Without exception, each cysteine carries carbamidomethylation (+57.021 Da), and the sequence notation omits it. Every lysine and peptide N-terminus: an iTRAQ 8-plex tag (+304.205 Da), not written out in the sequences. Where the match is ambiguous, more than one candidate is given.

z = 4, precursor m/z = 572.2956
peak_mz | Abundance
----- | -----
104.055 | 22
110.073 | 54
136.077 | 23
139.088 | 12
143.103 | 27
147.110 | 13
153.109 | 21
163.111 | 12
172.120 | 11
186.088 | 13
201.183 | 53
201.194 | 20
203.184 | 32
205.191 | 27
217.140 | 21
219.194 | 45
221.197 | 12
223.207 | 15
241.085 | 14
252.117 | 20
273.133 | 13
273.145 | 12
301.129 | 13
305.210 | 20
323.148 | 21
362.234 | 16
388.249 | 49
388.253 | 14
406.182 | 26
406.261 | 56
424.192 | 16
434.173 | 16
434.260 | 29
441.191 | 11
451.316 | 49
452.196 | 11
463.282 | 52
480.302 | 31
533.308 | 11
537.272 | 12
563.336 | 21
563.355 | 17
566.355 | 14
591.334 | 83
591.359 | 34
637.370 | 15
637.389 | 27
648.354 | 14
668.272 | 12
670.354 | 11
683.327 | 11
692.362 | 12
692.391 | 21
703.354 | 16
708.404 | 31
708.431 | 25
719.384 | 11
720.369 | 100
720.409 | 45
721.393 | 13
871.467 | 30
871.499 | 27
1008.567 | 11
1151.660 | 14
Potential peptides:
- TGQEMIEANHYAADK (very strong)
Modifications: only the fixed ones
Calculated monoisotopic mass: 2285.1572 Da
Precursor error: -1.7 ppm
Explained intensity: 33%
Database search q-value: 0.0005
Source protein: Spectrin alpha, erythrocytic 1 (SPTA1, A0ABI7X200)
Identified fragments:
451.32,y(1)
566.36,y(2)
637.39,y(3)
708.43,y(4)
871.47,y(5)
406.26,b(1)
463.28,b(2)
591.33,b(3)
703.35,b(4)-NH3
563.36,a(3)
323.15,int ANH
104.06,immonium M
110.07,immonium H
136.08,immonium Y
305.21,intact tag

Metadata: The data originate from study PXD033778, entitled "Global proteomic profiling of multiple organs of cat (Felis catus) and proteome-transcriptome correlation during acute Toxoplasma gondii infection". The material is from Felis catus. The protein sample was treated with trypsin for digestion. The experiment used TripleTOF 5600 as its mass spectrometer.